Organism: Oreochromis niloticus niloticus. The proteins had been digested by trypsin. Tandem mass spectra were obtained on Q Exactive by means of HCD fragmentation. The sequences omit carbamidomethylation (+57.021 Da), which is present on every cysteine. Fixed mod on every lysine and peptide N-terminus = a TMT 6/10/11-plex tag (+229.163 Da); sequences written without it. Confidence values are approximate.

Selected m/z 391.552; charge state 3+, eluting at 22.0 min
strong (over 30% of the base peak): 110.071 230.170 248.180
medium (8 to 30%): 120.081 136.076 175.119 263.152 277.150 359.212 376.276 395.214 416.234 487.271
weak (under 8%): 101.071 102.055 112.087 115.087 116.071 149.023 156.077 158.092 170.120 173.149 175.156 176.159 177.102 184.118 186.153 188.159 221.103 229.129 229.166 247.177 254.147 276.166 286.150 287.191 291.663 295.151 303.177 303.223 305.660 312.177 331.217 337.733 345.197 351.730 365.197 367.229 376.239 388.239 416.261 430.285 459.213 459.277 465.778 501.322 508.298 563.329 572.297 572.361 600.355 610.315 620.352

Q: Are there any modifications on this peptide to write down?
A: Nope.

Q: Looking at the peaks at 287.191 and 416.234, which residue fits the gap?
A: The spacing comes out at 129.043. That corresponds to glutamate (E), residue mass 129.043.

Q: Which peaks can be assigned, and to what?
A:
- y_1 +R, 175.119
- y_3 +GA, 303.177
- y_4 +I, 416.261
- y_5 +F, 563.329
- y_6 +G, 620.352
- b_1 +G, 287.191
- b_2 +E, 416.234
- b_3^2 +H, 277.150
- b_4 +G, 610.315
- b_4^2, 305.660
- y_1-17, 158.092
- y_2-17, 229.129
- y_3-17, 286.150
- a_2, 388.239
- immonium E, 102.055
- immonium H, 110.071
- immonium R-17, 112.087
- immonium F, 120.081
- whole tag, 230.170

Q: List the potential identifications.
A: GEHGFIGAR, confident

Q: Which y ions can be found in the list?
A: y1, y3, y4, y5 and y6.